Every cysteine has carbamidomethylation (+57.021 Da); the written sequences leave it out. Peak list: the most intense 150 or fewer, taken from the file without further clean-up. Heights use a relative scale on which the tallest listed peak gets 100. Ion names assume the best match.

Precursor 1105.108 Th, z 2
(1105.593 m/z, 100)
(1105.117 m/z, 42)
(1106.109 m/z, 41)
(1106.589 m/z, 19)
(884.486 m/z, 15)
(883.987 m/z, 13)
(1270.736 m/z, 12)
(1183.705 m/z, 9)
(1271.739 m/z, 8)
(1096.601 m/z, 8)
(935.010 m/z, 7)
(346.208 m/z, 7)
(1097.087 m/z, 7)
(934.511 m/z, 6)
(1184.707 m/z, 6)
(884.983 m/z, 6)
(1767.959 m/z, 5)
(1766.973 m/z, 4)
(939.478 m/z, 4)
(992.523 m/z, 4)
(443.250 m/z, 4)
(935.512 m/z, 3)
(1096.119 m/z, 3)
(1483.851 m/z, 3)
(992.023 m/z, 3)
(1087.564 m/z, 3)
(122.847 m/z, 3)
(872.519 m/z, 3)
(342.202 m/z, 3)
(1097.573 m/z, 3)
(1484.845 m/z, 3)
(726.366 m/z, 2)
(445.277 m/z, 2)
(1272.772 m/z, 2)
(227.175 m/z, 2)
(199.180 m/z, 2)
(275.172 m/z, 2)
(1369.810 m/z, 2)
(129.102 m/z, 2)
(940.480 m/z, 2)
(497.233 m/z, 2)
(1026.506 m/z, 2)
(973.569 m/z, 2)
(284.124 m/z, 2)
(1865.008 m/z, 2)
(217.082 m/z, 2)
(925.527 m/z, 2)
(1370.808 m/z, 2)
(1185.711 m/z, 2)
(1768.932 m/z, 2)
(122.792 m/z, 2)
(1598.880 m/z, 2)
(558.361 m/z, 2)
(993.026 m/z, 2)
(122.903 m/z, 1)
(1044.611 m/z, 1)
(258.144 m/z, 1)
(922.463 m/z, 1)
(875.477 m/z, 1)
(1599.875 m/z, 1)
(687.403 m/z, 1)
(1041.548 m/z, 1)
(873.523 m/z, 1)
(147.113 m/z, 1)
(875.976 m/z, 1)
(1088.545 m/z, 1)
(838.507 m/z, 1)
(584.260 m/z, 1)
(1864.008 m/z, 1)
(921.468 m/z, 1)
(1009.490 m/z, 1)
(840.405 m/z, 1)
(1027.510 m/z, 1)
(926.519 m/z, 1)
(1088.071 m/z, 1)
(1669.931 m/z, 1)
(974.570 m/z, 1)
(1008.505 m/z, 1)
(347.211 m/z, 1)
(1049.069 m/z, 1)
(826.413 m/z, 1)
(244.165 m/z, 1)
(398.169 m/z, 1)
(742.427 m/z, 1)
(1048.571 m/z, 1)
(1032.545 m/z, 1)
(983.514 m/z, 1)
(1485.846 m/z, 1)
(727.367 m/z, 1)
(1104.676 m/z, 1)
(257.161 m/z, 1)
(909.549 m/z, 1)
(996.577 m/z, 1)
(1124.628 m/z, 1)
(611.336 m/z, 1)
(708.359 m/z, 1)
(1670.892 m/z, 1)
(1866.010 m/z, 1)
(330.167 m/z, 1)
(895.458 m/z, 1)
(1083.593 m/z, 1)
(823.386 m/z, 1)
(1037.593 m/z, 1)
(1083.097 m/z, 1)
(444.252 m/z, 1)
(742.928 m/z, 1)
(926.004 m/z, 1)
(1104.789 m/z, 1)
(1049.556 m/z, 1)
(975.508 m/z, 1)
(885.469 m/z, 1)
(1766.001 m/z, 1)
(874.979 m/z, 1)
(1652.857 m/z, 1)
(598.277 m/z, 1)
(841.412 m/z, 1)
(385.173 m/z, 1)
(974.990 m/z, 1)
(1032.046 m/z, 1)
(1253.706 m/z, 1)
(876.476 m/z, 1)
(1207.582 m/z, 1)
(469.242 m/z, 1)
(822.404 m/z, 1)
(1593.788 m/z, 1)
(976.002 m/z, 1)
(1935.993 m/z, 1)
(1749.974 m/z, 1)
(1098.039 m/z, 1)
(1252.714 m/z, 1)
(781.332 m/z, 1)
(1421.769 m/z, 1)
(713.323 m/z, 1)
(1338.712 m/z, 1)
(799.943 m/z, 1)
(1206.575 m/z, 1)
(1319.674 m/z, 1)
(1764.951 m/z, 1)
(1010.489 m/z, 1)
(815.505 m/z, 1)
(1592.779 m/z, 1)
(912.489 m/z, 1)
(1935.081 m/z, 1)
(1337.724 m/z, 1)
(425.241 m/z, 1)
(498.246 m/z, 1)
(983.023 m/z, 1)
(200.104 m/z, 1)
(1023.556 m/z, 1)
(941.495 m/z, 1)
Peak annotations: 147.113 = y1+, 275.172 = y2+, 346.208 = y3+, 445.277 = y4+, 558.361 = y5+, 687.403 = y6+, 815.505 = y7+, 872.519 = y8+, 973.569 = y9+, 1183.705 = y11+, 1270.736 = y12+, 1369.810 = y13+, 1483.851 = y14+, 742.427 = y14++, 1598.880 = y15+, 799.943 = y15++, 1766.973 = y17+, 883.987 = y17++, 934.511 = y18++, 992.023 = y19++, 1048.571 = y20++, 227.175 = b2+, 342.202 = b3+, 443.250 = b4+, 611.336 = b6+, 726.366 = b7+, 840.405 = b8+, 939.478 = b9+, 1026.506 = b10+, 1764.951 = b17+, 1864.008 = b18+, 1032.046 = b20++, 129.102 = y1-H2O+, 257.161 = y2-H2O+, 258.144 = y2-NH3+, 1253.706 = y12-NH3+, 874.979 = y17-H2O++, 875.477 = y17-NH3++, 926.004 = y18-NH3++, 983.023 = y19-H2O++, 983.514 = y19-NH3++, 425.241 = b4-H2O+, 708.359 = b7-H2O+, 822.404 = b8-H2O+, 823.386 = b8-NH3+, 921.468 = b9-H2O+, 1008.505 = b10-H2O+, 1009.490 = b10-NH3+, 1319.674 = b13-H2O+, 199.180 = a2+, 1096.601 = precursor-NH3++, 200.104 = internal AQ, 217.082 = internal DT, 284.124 = internal PAD, 330.167 = internal LDT, 385.173 = internal DTPA, 398.169 = internal PADN, 497.233 = internal PADNV, 347.211 = y3+ iso1, 444.252 = b4+ iso1, 727.367 = b7+ iso1, 742.928 = y14++ iso1, 841.412 = b8+ iso1, 873.523 = y8+ iso1, 875.976 = y17-NH3++ iso1, 876.476 = y17-NH3++ iso2, 884.486 = y17++ iso1, 884.983 = y17++ iso2, 935.010 = y18++ iso1, 935.512 = y18++ iso2, 940.480 = b9+ iso1, 974.570 = y9+ iso1, 992.523 = y19++ iso1, 993.026 = y19++ iso2, 1010.489 = b10-NH3+ iso1, 1027.510 = b10+ iso1, 1032.545 = b20++ iso1, 1049.069 = y20++ iso1, 1184.707 = y11+ iso1, 1185.711 = y11+ iso2, 1271.739 = y12+ iso1, 1370.808 = y13+ iso1, 1484.845 = y14+ iso1, 1485.846 = y14+ iso2, 1599.875 = y15+ iso1, 1865.008 = b18+ iso1, 1866.010 = b18+ iso2
Suggested sequence: LLDTPADNVSPLTGKELVAQK (firm)
Modifications: none; Elemental formula: C97H165N25O33; Monoisotopic mass: 2208.2002 Da; Matched intensity: 44%; Cleavages seen: 18 of 20; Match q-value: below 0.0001; Observed mass: 2208.201 Da; Order not shown by the fragments: P5-A6, P11-L12

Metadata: The peptides result from digestion with trypsin. Instrument: Orbitrap Exploris 480 (fragmentation by HCD).